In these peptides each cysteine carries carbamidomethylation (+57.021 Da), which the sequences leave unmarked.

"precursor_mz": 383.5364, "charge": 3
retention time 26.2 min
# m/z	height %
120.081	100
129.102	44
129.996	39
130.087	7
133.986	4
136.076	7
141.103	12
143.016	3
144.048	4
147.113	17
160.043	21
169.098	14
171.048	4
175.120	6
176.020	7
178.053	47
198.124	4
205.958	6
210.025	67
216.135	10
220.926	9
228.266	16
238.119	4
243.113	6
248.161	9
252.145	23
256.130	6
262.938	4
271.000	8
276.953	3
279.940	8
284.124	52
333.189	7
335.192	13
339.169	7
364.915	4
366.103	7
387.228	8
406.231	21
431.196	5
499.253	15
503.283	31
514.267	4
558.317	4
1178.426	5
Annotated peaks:
ion	m/z
y(1)	147.113
y(2)	248.161
y(3)	335.192
y(4)	406.231
y(5)	503.283
y(5)++	252.145
b(2)	216.135
b(5)	499.253
y(1)-H2O	129.102
y(1)-NH3	130.087
b(2)-H2O	198.124
int PAS-H2O	238.119
int PAS	256.130
int PAD	284.124
int PADF	431.196
imm(F)	120.081
Sequences that fit:
* SKPADFPASTK [confident, 99%]
Molecular formula: C51H81N13O17
Calculated monoisotopic mass: 1147.5873 Da
Mass error: +0.0 ppm
Cleavages seen: 7 of 10
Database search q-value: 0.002
Cleavage: one end was not made by the enzyme
Stretches of unproven order: S1-K2, P3-D5

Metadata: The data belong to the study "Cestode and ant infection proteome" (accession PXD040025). Species sampled: Temnothorax nylanderi. Protease used: trypsin. Mass spectrometer Q Exactive HF, fragmentation HCD.